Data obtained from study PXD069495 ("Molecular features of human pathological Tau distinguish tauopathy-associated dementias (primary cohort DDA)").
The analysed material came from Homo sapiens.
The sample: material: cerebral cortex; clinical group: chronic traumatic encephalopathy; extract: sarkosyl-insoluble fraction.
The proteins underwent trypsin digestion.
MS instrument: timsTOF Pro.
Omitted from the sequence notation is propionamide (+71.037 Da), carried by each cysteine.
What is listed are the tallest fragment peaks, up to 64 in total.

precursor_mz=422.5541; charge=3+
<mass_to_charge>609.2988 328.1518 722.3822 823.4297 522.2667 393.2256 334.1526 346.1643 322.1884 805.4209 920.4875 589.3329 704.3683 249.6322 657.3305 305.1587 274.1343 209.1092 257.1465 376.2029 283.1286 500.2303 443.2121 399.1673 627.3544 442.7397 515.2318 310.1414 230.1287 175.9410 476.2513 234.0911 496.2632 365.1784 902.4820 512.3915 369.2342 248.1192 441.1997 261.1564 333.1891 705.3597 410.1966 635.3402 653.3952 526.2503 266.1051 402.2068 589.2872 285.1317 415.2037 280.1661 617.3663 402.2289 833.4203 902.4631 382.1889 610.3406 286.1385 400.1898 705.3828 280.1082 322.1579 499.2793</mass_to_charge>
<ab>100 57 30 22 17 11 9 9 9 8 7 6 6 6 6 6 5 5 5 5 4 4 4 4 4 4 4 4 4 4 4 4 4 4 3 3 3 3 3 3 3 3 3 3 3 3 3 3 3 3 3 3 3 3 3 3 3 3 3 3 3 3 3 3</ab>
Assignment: HAHPTLSEAFR (99%)
Modifications: none | Formula: C56H84N18O16 | Calculated mass: 1264.6313 Da | Precursor mass error: +7.3 ppm | Intensity explained: 64% | Bond coverage: 7 of 10 | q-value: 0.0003 | Protein match: Dihydrolipoyl dehydrogenase, mitochondrial (DLD, P09622) | Location: 485-495 | Measured neutral mass: 1264.640 Da | Order not shown by the fragments: H1-H3, F10-R11
Peaks accounted for:
y5 609.2988
b3-H2O 328.1518
y6 722.3822
y7 823.4297
y4 522.2667
y3 393.2256
b3 346.1643
y2 322.1884
y7-H2O 805.4209
y8 920.4875
y6-H2O 704.3683
y5++ 305.1587
y3-NH3 376.2029
b4 443.2121
y8-H2O 902.4820
y6-NH3 705.3597
b5-H2O 526.2503